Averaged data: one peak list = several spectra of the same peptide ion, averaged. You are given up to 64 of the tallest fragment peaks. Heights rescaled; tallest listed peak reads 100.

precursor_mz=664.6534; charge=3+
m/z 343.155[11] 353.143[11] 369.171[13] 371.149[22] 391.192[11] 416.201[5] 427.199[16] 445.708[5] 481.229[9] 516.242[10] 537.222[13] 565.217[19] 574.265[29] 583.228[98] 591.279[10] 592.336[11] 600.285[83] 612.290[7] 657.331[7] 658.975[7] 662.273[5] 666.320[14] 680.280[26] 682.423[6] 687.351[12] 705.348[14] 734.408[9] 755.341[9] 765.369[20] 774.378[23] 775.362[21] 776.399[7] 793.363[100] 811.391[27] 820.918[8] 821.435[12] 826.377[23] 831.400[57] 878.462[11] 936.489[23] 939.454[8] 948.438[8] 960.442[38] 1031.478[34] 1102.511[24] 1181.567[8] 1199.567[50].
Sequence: PGSEPDPLPAAEGSLFHDR (99%)
Modifications: none
Molecular formula: C87H130N24O30
Calculated mass: 1990.9385 Da
Explained intensity: 77%
Stretches of unproven order: P1-E4, P5-D6, H17-R19
Peak labels:
427.199 → y3
574.265 → y4
687.351 → y5
774.378 → y6
831.400 → y7
416.201 → y7++
960.442 → y8
1031.478 → y9
516.242 → y9++
1102.511 → y10
1199.567 → y11
600.285 → y11++
705.348 → y13++
811.391 → y15++
371.149 → b4
583.228 → b6
680.280 → b7
793.363 → b8
591.279 → y11-H2O++
353.143 → b4-H2O
565.217 → b6-H2O
662.273 → b7-H2O
343.155 → a4
765.369 → a8
658.975 → precursor-NH3+++
369.171 → internal PAAE

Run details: Derived from Zea mays. Note that fragmentation was by CID.